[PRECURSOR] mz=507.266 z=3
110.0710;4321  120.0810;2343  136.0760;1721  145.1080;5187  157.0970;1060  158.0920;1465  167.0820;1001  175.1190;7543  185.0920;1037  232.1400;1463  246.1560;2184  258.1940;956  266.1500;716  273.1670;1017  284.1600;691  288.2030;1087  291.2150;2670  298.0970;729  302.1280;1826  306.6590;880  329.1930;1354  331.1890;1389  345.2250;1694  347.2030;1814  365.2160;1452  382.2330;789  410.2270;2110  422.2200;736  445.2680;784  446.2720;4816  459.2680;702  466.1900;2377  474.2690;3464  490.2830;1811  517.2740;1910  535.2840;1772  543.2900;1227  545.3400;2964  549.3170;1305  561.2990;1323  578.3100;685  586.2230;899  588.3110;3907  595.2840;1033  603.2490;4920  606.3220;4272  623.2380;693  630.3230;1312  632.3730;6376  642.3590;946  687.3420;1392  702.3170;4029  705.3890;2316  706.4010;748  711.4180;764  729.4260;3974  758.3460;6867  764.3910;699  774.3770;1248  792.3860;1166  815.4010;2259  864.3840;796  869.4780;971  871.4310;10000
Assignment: (+144.10)-TTTSAVIVHC(+57.02)MR
Confidence: 99%
Mods: an iTRAQ 4-plex tag on the N-terminus and carbamidomethylation on C10
Chemical formula: C60[13C]3H110N19[15N]O19S2
Monoisotopic mass: 1518.7769 Da
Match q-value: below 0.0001
Protein: Carboxylesterase 1F (Ces1f, Q91WU0)
Position in protein: 275-286
Stretches of unproven order: T3-S4, C10-M11
Annotated peaks: 110.0710 -> imm(H), 145.1080 -> intact tag, 158.0920 -> y1-NH3, 175.1190 -> y1, 246.1560 -> b1, 302.1280 -> y4++, 329.1930 -> b2-H2O, 347.2030 -> b2, 466.1900 -> y3, 517.2740 -> b4-H2O, 535.2840 -> b4, 586.2230 -> y4-NH3, 588.3110 -> b5-H2O, 603.2490 -> y4, 606.3220 -> b5, 702.3170 -> y5, 705.3890 -> b6, 815.4010 -> y6

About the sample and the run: The sample under study is from Mus musculus. Conditions of this sample: material: sperm; itraq mix: Cmtm4 knockout and wild type. Proteins were digested with trypsin. The spectra were recorded on Q Exactive.